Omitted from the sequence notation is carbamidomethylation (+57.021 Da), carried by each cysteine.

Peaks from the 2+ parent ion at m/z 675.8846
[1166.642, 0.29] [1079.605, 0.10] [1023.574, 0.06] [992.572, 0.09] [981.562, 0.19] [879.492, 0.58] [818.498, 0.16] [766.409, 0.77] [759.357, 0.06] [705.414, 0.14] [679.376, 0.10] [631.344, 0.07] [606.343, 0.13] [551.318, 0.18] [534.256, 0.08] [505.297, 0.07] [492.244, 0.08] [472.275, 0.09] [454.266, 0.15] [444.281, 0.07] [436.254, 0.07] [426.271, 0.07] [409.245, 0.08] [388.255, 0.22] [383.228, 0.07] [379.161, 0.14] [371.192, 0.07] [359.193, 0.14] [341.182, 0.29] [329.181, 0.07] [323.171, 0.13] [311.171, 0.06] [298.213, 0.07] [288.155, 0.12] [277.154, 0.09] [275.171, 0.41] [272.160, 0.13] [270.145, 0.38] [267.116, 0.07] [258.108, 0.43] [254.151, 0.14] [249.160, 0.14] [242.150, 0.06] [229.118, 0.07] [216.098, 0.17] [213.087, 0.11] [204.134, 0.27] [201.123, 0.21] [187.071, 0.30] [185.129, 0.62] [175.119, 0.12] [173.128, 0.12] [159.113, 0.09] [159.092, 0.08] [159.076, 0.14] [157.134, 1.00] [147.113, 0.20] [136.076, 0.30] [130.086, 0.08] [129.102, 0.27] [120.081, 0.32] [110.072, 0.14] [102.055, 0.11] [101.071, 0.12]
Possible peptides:
1) ALSSLLSQYLAGK | 0.99
Theoretical neutral mass: 1349.7555 Da | Precursor error: -0.6 ppm | Protein: GH3 domain containing (ghdc, A0A8C4EPD5) | Protein's organism: Dicentrarchus labrax | Measured neutral mass: 1349.755 Da | Stretches of unproven order: A1-L2
Peak assignments:
- imm. Q, 101.071
- y1-H2O, 129.102
- y1-NH3, 130.086
- imm. Y, 136.076
- y1, 147.113
- a2, 157.134
- internal LS-CO, 173.128
- b2, 185.129
- internal LS, 201.123
- y2, 204.134
- internal SQ, 216.098
- internal LAG, 242.150
- internal YL-CO, 249.160
- b3-H2O, 254.151
- internal LSS-H2O, 270.145
- b3, 272.160
- y3, 275.171
- internal YL, 277.154
- internal LSS, 288.155
- internal LSQ-H2O, 311.171
- internal LSQ, 329.181
- b4-H2O, 341.182
- b4, 359.193
- internal SQY, 379.161
- y4, 388.255
- a5, 444.281
- b5-H2O, 454.266
- b5, 472.275
- internal LSQY, 492.244
- y5, 551.318
- y6, 679.376
- y7, 766.409
- y8, 879.492
- y9, 992.572
- y10, 1079.605
- y11, 1166.642

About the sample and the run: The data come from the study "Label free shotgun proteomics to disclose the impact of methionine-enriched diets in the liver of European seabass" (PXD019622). The material is from Dicentrarchus labrax. Sample conditions: material: liver; time: 85 days of feeding. Digested with trypsin. What were the spectra measured on? Q Exactive.